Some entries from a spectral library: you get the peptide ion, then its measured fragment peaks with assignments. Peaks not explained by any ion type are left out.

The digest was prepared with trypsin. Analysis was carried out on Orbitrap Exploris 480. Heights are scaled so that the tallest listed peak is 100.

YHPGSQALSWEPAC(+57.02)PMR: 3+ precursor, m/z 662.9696
101.071/4 (Imm-Q);
102.055/11 (Imm-E);
110.071/15 (Imm-H);
133.043/6 (Imm-C(cam));
136.076/8 (Imm-Y);
141.102/6 (int PA-CO);
159.092/41 (Imm-W);
169.097/5 (int PA);
175.119/8 (y1+);
246.124/8 (int SW-CO);
274.119/8 (int SW);
301.129/16 (b2+);
316.130/4 (int WE);
329.127/4 (int PAC(+57.02));
366.169/21 (y6++);
370.171/5 (int PGSQ);
371.169/6 (b7++);
386.184/5 (y3-NH3+);
403.212/13 (y3+);
441.209/7 (int PGSQA);
554.291/5 (int PGSQAL);
563.240/10 (y4+);
634.277/12 (y5+);
670.291/5 (b6+);
731.332/100 (y6+);
741.330/18 (b7+);
842.370/4 (y7-H2O+);
860.372/16 (y7+);
923.433/14 (b9-H2O+);
941.449/12 (b9+);
1046.443/9 (y8+);
1127.514/6 (b10+);
1133.485/10 (y9+);
1256.560/5 (b11+)
ID confidence: almost certain, 99%

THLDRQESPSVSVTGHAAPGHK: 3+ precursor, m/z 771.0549
110.071/80 (Imm-H);
129.102/36 (y1-H2O+);
147.112/29 (y1+);
195.087/22 (int GH);
239.113/59 (b2+);
266.160/13 (y2-H2O+);
284.169/17 (y2+);
292.139/14 (int PGH);
359.191/17 (y7++);
387.700/13 (y8++);
438.245/100 (y4+);
484.232/31 (b8++);
509.287/33 (y5+);
531.280/14 (y11++);
567.271/36 (b10-H2O++);
576.276/62 (b10++);
580.322/31 (y6+);
616.802/34 (b11-H2O++);
625.806/24 (b11++);
660.320/80 (b12-H2O++);
669.324/47 (b12++);
672.847/13 (y14++);
709.851/18 (b13-H2O++);
710.349/22 (b13-NH3++);
717.368/24 (y7+);
760.380/13 (b14-H2O++);
765.053/34 (prec-H2O+++);
765.387/61 (prec-NH3+++);
774.398/55 (y8+);
857.429/15 (y9-H2O+);
866.417/25 (b16++);
875.449/81 (y9+);
880.413/21 (b7+);
901.945/39 (b17++);
937.461/41 (b18++);
967.458/46 (b8+);
974.522/29 (y10+);
1014.480/20 (b20++);
1061.555/50 (y11+);
1151.525/21 (b10+);
1337.624/13 (b12+)
ID confidence: almost certain, 99%

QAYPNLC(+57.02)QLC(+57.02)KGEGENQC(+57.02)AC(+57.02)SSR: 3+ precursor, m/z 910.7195
101.071/10 (a1+);
133.043/8 (Imm-C(cam));
136.075/80 (Imm-Y);
172.108/37 (a2+);
175.118/10 (y1+);
182.092/33 (b2-H2O+);
183.076/9 (b2-NH3+);
200.103/53 (b2+);
212.103/36 (int PN);
262.151/6 (y2+);
289.096/7 (int C(+57.02)Q);
289.133/6 (int C(+57.02)K);
325.187/12 (int PNL);
345.155/16 (b3-H2O+);
346.140/14 (b3-NH3+);
349.183/10 (y3+);
363.166/52 (b3+);
402.177/7 (int LC(+57.02)Q);
485.215/8 (int PNLC(+57.02));
509.213/15 (y4+);
557.240/6 (b5-NH3+);
580.249/17 (y5+);
613.274/9 (int PNLC(+57.02)Q);
670.322/10 (b6-NH3+);
726.359/10 (int PNLC(+57.02)QL);
740.279/26 (y6+);
741.806/10 (y13++);
790.001/14 (y20+++);
821.821/13 (y14++);
878.357/8 (y15++);
904.716/21 (prec-H2O+++);
933.881/9 (y16-NH3++);
942.393/7 (y16++);
957.424/6 (b8-H2O+);
982.381/24 (y8+);
1013.887/6 (y17-NH3++);
1022.408/29 (y17++);
1071.496/7 (b9-NH3+);
1078.956/17 (y18++);
1111.417/6 (y9+);
1127.464/6 (y19-NH3++);
1135.974/17 (y19++);
1168.446/30 (y10+);
1175.987/16 (y20-NH3++);
1184.496/100 (y20++);
1266.032/20 (y21++);
1297.492/10 (y11+);
1354.510/41 (y12+);
1482.604/11 (y13+);
1642.637/11 (y14+)
ID confidence: almost certain, 99%

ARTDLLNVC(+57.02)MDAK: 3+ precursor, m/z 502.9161
104.053/5 (Imm-M);
129.103/21 (y1-H2O+);
130.086/7 (y1-NH3+);
133.043/12 (Imm-C(cam));
147.113/19 (y1+);
186.124/11 (int NV-CO);
200.141/4 (y2-H2O+);
201.123/7 (y2-NH3+);
211.119/3 (b2-NH3+);
214.118/5 (int NV);
218.150/31 (y2+);
228.134/4 (int LN);
260.106/5 (int VC(+57.02));
264.083/4 (int C(+57.02)M-CO);
292.079/4 (int C(+57.02)M);
315.168/3 (y3-H2O+);
333.177/13 (y3+);
374.153/4 (int NVC(+57.02));
407.106/19 (int C(+57.02)MD);
444.221/79 (b4+);
464.218/18 (y4+);
478.145/4 (int C(+57.02)MDA);
529.311/4 (a5+);
557.305/100 (b5+);
607.228/3 (y5-NH3+);
624.249/42 (y5+);
642.394/9 (a6+);
670.390/30 (b6+);
723.317/18 (y6+);
756.432/5 (a7+);
784.432/39 (b7+);
820.335/12 (y7-NH3+);
837.359/21 (y7+);
855.509/4 (a8+);
883.501/4 (b8+);
933.418/2 (y8-NH3+)
ID confidence: almost certain, 99%

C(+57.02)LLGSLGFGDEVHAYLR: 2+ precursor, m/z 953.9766
110.072/3 (Imm-H);
120.081/6 (Imm-F);
133.043/15 (a1+);
136.075/11 (Imm-Y);
175.119/14 (y1+);
240.134/7 (int LGS-H2O);
246.127/100 (a2+);
258.145/6 (int LGS);
274.122/77 (b2+);
288.203/7 (y2+);
359.212/3 (a3+);
387.206/27 (b3+);
444.226/7 (b4+);
451.267/14 (y3+);
485.254/3 (int HAYL);
503.266/4 (a5+);
513.247/11 (b5-H2O+);
522.302/17 (y4+);
531.258/6 (b5+);
626.331/4 (b6-H2O+);
632.314/4 (y11++);
632.813/5 (y11++ isotope);
659.363/23 (y5+);
688.852/5 (y12++);
758.430/12 (y6+);
760.881/5 (y14++);
817.419/9 (y15++);
887.471/25 (y7+);
945.471/4 (prec-NH3++);
1002.497/9 (y8+);
1042.501/3 (y9-NH3+);
1059.522/52 (y9+);
1206.591/27 (y10+);
1246.586/3 (y11-NH3+);
1263.610/97 (y11+);
1376.697/28 (y12+);
1463.732/20 (y13+);
1502.736/4 (y14-H2O+);
1503.741/5 (y14-H2O+ isotope);
1520.748/50 (y14+);
1633.834/19 (y15+)
ID confidence: almost certain, 99%

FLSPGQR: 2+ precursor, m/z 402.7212
112.087/3 (Imm-R-NH3);
120.080/84 (Imm-F);
158.093/7 (y1-NH3+);
175.118/100 (y1+);
183.113/2 (int LS-H2O);
201.122/4 (int LS);
229.129/17 (y4++);
233.164/56 (a2+);
261.159/16 (b2+);
263.640/2 (y5-H2O++);
272.646/3 (y5++);
283.140/2 (int PGQ);
303.176/2 (y2+);
348.195/2 (b3+);
360.196/9 (y3+);
440.224/6 (y4-NH3+);
457.250/36 (y4+);
526.274/5 (y5-H2O+);
544.282/78 (y5+);
657.365/12 (y6+)
ID confidence: almost certain, 99%